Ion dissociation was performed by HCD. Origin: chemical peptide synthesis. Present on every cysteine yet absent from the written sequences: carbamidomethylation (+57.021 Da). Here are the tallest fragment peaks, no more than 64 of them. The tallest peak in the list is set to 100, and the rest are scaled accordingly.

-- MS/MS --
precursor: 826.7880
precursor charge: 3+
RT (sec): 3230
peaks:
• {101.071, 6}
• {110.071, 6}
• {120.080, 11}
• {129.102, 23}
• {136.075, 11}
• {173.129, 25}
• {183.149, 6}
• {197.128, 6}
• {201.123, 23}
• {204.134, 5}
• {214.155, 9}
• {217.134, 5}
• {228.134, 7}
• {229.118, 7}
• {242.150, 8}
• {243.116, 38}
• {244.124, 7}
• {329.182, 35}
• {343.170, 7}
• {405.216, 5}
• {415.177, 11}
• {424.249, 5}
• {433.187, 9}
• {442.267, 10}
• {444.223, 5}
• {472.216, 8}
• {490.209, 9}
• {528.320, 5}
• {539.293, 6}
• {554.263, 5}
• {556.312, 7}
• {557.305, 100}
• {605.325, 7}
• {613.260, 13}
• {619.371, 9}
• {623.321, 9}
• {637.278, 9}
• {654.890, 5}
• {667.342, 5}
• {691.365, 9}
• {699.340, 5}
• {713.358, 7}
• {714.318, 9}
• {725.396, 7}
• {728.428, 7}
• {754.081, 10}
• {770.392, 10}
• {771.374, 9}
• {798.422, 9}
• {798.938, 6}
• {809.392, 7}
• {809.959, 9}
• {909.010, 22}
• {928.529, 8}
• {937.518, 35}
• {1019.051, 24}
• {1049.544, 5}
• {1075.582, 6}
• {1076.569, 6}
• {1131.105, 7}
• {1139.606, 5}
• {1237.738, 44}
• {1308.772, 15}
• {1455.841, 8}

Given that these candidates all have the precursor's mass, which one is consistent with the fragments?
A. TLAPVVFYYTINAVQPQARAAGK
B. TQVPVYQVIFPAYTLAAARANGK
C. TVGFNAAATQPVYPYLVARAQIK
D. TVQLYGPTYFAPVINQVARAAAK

Final answer: D, TVQLYGPTYFAPVINQVARAAAK. The matched b and y ions number 2 for A, 3 for B, 3 for C and 18 for D.

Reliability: near certain
Explained peaks:
1237.738,y12
329.182,b3
937.518,y18^2
173.129,a2
1019.051,y19^2
129.102,y1-18
201.123,b2
909.010,y17^2
1308.772,y13
136.075,imm. Y
120.080,imm. F
442.267,b4
809.959,y15^2
214.155,internal QL-28
619.371,y12^2
928.529,y9
242.150,internal QL
1455.841,y14
605.325,b5
728.428,y14^2
1131.105,b21^2
228.134,internal VQ
101.071,imm. Q
197.128,internal PV
1075.582,y20^2
424.249,b4-18
1139.606,y21^2
405.216,internal QLY
654.890,y13^2